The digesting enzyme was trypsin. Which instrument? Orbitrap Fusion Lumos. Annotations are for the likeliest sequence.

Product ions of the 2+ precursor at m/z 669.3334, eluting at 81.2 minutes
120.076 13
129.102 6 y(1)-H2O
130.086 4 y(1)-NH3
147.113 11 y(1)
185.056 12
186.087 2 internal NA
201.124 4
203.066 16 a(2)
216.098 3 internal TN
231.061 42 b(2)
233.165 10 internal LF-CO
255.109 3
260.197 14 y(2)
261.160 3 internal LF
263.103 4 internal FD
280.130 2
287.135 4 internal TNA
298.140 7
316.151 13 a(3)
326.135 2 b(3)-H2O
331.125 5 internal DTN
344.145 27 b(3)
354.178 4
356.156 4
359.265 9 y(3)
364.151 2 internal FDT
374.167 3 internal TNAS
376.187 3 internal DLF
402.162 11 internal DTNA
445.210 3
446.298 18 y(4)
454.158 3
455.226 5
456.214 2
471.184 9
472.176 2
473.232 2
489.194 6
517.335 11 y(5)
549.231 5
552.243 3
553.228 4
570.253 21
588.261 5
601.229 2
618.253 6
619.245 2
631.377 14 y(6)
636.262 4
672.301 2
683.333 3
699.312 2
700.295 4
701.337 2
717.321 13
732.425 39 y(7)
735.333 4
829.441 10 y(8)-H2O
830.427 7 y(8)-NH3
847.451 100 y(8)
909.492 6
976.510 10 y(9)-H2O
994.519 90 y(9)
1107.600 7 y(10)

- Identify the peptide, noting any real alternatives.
  DDLFDTNASVIK (confidence 0.99)